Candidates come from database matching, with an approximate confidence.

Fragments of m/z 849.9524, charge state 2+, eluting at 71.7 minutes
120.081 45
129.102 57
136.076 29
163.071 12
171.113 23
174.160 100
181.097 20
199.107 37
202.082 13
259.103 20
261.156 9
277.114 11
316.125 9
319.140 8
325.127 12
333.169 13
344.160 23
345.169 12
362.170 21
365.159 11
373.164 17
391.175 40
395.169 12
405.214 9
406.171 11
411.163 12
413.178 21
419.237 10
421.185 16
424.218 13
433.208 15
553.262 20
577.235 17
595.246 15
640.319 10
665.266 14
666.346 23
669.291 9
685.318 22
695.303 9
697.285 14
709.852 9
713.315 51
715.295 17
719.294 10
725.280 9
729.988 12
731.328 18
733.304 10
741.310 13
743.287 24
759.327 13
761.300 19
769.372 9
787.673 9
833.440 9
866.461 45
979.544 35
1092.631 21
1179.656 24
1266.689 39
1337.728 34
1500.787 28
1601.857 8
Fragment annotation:
m/z 129.102: y1-18
m/z 136.076: immonium Y
m/z 171.113: a2
m/z 181.097: b2-18
m/z 199.107: b2
m/z 261.156: y2
m/z 344.160: b3-18
m/z 362.170: b3
m/z 405.214: a4
m/z 424.218: y3
m/z 433.208: b4
m/z 553.262: y4
m/z 666.346: y5
m/z 833.440: b8
m/z 866.461: y7
m/z 979.544: y8
m/z 1092.631: y9
m/z 1179.656: y10
m/z 1266.689: y11
m/z 1337.728: y12
m/z 1500.787: y13
m/z 1601.857: y14
Matches:
* PTYASSLISIIEYNK (prob. 0.99)
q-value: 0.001
Precursor neutral mass: 1697.890 Da
Cleavage: one end was not made by the enzyme

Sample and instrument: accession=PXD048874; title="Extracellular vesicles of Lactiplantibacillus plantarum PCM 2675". The sample: organism: Lactiplantibacillus plantarum; strain: PCM 2675; material: extracellular vesicles; medium: MRS agar. Digestion of the proteins employed trypsin. The data come from Q Exactive HF.